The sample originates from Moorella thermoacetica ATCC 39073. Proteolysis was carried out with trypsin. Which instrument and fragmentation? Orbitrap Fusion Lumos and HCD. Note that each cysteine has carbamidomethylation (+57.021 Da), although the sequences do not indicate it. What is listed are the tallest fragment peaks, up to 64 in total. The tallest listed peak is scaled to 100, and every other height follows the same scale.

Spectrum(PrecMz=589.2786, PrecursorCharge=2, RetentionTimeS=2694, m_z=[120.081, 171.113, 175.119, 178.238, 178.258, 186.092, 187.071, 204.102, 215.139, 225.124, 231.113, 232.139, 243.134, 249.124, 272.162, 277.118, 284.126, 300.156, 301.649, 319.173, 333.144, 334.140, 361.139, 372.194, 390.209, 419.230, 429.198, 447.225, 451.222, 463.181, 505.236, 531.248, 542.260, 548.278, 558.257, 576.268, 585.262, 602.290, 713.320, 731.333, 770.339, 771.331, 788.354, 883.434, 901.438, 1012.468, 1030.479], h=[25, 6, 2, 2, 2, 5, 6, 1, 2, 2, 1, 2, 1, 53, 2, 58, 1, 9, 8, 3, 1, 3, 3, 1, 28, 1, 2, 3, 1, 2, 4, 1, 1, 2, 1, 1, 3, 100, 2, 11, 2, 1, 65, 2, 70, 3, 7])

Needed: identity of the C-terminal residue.
Arginine, i.e. R.

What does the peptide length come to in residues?
11 residues long.

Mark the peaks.
y1 +R (175.119) | y2 +G (232.139) | y3 +S (319.173) | y5 +DA (505.236) | y6 +P (602.290) | y6++ (301.649) | y7 +E (731.333) | y9 +LG (901.438) | y9++ (451.222) | y10 +E (1030.479) | b2 +FE (277.118) | b4 +LG (447.225) | b5 +E (576.268) | b7 +PD (788.354) | y6-NH3 (585.262) | y7-H2O (713.320) | y8-NH3 (771.331) | y9-H2O (883.434) | y10-H2O (1012.468) | b3-H2O (372.194) | b5-H2O (558.257) | b7-H2O (770.339) | a2 (249.124) | a4 (419.230) | internal-LG (171.113) | internal-GE (187.071) | internal-EL-CO (215.139) | internal-EL-H2O (225.124) | internal-EL (243.134) | internal-GEP (284.126) | internal-ELG (300.156) | internal-ELGE (429.198) | Imm-F (120.081)

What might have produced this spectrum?
FELGEPDASGR (firm, 99%)